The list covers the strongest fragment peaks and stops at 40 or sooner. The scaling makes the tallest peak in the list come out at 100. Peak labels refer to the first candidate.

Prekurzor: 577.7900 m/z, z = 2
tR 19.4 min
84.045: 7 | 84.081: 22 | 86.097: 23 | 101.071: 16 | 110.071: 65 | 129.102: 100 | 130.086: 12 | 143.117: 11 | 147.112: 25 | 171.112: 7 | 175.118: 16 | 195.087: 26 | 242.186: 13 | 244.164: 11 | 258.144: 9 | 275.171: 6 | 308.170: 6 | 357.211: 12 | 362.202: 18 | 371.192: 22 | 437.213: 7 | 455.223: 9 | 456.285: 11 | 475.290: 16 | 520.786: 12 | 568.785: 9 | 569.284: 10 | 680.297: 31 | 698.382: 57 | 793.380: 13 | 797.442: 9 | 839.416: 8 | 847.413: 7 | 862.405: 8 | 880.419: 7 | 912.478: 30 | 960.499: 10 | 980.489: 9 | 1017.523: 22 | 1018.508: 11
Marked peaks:
ion	m/z
y1+ +K	147.112
y2+ +Q	275.171
y3+ +S	362.202
y4+ +I	475.290
y7+ +EQD	847.413
y8+ +L	960.499
y9+ +G	1017.523
b2+ +HG	195.087
b3+ +L	308.170
b4+ +E	437.213
b6+ +QD	680.297
b7+ +I	793.380
b8+ +S	880.419
y1-H2O+	129.102
y1-NH3+	130.086
y2-NH3+	258.144
b8-H2O+	862.405
precursor-H2O++	568.785
precursor-NH3++	569.284
internal GL-CO	143.117
internal GL	171.112
internal LEQ	371.192
E-H2O immonium	84.045
K-NH3 immonium	84.081
L/I immonium	86.097
Q immonium	101.071
H immonium	110.071
Match: HGLEQDISQK
How sure: good, 90%
Runners-up: none
PTMs: none
Intensity explained: 71%
Cleavages seen: 8 of 9
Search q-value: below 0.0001
Precursor neutral mass: 1153.565 Da

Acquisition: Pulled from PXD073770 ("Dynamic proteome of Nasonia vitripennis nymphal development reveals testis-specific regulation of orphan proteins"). The sample was taken from Nasonia vitripennis. Protein cleavage by trypsin. Spectra were acquired on Q Exactive HF.